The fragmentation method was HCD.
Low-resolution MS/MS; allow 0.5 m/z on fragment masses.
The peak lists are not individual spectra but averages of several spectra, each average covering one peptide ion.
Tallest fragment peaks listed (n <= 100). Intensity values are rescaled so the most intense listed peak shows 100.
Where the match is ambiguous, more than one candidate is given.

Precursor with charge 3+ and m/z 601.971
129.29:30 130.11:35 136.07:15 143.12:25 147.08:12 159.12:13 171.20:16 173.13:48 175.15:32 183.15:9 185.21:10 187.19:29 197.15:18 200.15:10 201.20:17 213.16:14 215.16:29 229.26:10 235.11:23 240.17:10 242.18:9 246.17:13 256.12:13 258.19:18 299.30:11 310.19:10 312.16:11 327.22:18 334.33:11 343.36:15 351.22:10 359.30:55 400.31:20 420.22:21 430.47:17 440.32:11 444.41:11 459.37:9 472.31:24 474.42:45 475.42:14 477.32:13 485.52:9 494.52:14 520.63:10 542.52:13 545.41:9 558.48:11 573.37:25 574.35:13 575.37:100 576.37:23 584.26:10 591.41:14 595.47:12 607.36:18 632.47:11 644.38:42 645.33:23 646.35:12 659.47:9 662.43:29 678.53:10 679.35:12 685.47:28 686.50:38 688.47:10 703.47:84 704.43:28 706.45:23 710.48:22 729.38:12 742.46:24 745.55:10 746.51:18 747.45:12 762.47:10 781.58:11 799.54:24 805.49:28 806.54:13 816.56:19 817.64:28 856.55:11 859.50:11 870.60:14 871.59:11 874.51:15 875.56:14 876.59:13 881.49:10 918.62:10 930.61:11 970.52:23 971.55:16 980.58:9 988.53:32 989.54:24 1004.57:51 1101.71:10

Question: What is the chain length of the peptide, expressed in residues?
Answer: It has 16 residues.

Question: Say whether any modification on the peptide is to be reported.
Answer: No, none to report.

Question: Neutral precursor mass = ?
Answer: Using (m/z − 1.00728) × 3, the mass is 1802.891 Da.

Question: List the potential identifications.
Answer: ELPHNAPDNLQTDIAR (0.99)

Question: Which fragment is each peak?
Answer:
m/z 175.15: y1
m/z 246.17: y2
m/z 359.30: y3
m/z 474.42: y4
m/z 575.37: y5
m/z 703.47: y6
m/z 816.56: y7
m/z 930.61: y8
m/z 607.36: y11^2
m/z 781.58: y14^2
m/z 477.32: b4
m/z 591.41: b5
m/z 662.43: b6
m/z 874.51: b8
m/z 988.53: b9
m/z 685.47: y6-H2O
m/z 799.54: y7-NH3
m/z 573.37: b5-H2O
m/z 644.38: b6-H2O
m/z 742.46: b7-NH3
m/z 970.52: b9-H2O
m/z 475.42: y4 iso1
m/z 576.37: y5 iso1
m/z 704.43: y6 iso1
m/z 971.55: b9-H2O iso1
m/z 989.54: b9 iso1

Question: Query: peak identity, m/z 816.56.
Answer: The ion observed at m/z 816.56 is y7. It represents the last 7 residues (LQTDIAR), charge 1+.

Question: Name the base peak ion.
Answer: The peak at m/z 575.37 is assigned to y5, which represents the last 5 residues (TDIAR), charge 1+.

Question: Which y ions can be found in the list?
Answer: y1, y2, y3, y4, y5, y6, y7, y8, y11 and y14.